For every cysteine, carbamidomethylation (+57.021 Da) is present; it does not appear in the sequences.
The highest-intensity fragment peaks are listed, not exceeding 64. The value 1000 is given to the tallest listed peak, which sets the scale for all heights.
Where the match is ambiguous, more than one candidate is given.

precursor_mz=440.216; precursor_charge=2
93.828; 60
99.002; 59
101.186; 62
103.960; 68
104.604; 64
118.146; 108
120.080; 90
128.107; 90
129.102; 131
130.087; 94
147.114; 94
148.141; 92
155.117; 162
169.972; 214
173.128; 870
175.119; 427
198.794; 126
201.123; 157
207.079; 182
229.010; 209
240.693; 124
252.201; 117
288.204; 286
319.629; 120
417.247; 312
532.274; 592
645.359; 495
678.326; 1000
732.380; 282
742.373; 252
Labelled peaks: 532.274 [y4]; 645.359 [y5]; 175.119 [y1]; 417.247 [y3]; 288.204 [y2]; 207.079 [a2]
Shortlist:
1) M[Oxidation]SIDEIR	confident, 99%
Elemental formula: C35H62N10O14S
Monoisotopic mass: 878.4168 Da
Matched intensity: 33%
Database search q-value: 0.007
Organism: Drosophila melanogaster
Precursor neutral mass: 878.417 Da

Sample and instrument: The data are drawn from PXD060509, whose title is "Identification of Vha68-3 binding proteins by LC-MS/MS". Source species: Drosophila melanogaster. HA-tag immunoprecipitation from transfected S2 cells; SDS-PAGE, in-gel trypsin digestion, StageTip desalting; Easy-nLC 1200 C18 nanoLC, Orbitrap Fusion Lumos DDA with HCD; label-free quantification. Conditions of this sample: strain: S2 cell line; material: cells; extract: anti-HA immunoprecipitate, in-gel digest. Protein cleavage by trypsin. The instrument in this experiment was Orbitrap Fusion Lumos. Charge deconvolution was applied to those fragments whose charge was readable.